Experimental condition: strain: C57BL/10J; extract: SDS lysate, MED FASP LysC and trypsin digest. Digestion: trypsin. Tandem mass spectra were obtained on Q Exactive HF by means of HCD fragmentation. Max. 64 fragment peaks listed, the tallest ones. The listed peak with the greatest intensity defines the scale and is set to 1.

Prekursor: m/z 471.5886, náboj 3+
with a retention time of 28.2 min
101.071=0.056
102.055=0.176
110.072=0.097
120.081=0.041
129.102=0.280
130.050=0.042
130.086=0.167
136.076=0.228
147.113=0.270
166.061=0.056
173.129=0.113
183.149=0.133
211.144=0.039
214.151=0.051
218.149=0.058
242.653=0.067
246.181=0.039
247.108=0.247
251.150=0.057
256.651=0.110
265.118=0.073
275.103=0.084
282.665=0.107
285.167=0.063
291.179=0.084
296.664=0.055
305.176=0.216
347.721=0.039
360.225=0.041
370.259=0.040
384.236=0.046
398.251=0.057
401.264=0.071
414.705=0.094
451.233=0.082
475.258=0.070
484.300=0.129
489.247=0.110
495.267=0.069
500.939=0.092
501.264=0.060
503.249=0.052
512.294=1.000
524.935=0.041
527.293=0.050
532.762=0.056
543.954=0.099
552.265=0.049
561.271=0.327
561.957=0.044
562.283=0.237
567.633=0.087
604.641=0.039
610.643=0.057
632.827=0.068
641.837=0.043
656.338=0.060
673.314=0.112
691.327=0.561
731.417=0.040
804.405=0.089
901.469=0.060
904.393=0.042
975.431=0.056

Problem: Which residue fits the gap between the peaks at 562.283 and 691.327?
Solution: The gap amounts to 129.044; the matching residue is glutamate (E) at residue mass 129.043.

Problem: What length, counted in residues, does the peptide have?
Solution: 13 residues long.

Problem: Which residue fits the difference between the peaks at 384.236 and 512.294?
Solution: The spacing of 128.058 matches glutamine (Q), whose residue mass is 128.059.

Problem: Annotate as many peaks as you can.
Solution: {"y1 +K": 147.113, "y2 +V": 246.181, "y3 +N": 360.225, "y5 +SD": 562.283, "y6 +E": 691.327, "y7 +L": 804.405, "y8 +P": 901.469, "y8^2": 451.233, "b4": 384.236, "b5 +Q": 512.294, "b5^2": 256.651, "b6^2 +P": 305.176, "y1-H2O": 129.102, "y1-NH3": 130.086, "y6-H2O": 673.314, "b2-NH3^2": 120.081, "b5-NH3": 495.267, "b6-NH3^2": 296.664, "a5": 484.300, "int. PL-CO": 183.149, "int. PL": 211.144, "int. RAG": 285.167, "immonium Q": 101.071, "immonium E": 102.055}

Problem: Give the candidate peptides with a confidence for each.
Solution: VRAGQPLESDNVK
Probability correct: 0.99
Next best: none in contention

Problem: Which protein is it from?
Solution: TBC1 domain family member 24 (Tbc1d24, Q3UUG6), residues 254 to 266.

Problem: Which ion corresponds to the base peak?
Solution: The ion at m/z 512.294 is b5, corresponding to the first 5 residues (VRAGQ), charge 1+.

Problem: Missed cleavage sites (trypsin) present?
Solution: Missed after R2; count 1.

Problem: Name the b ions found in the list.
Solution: b4, b5 and b6.